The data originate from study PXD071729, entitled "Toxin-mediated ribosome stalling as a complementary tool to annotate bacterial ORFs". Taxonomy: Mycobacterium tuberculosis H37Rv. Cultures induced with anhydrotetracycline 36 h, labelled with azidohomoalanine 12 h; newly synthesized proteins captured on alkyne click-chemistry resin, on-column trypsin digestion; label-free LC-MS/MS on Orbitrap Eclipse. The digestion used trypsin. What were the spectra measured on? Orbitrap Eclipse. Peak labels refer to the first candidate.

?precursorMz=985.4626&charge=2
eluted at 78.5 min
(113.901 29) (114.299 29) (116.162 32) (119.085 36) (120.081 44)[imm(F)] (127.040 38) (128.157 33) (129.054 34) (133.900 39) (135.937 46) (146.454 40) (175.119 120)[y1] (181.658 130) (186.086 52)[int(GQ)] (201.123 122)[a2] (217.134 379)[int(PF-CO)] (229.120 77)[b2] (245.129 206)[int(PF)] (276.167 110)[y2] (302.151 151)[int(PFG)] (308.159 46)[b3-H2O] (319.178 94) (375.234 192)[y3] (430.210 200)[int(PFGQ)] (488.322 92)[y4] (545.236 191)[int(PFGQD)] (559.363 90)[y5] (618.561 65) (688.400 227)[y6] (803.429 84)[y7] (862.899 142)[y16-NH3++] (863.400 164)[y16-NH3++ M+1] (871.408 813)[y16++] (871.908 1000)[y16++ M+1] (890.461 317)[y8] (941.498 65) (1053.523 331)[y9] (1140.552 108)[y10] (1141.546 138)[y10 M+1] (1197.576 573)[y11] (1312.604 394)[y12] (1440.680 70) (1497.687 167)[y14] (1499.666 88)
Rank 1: EVPFGQDGSYSDEAIVTR - 0.99
PTMs: none
Precursor mass error: +2.1 ppm
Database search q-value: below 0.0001
From protein: Methionine--tRNA ligase (metG, P9WFU5)
Species: Mycobacterium tuberculosis
Observed mass: 1968.911 Da
Stretches of unproven order: E1-V2, P3-F4, G5-Q6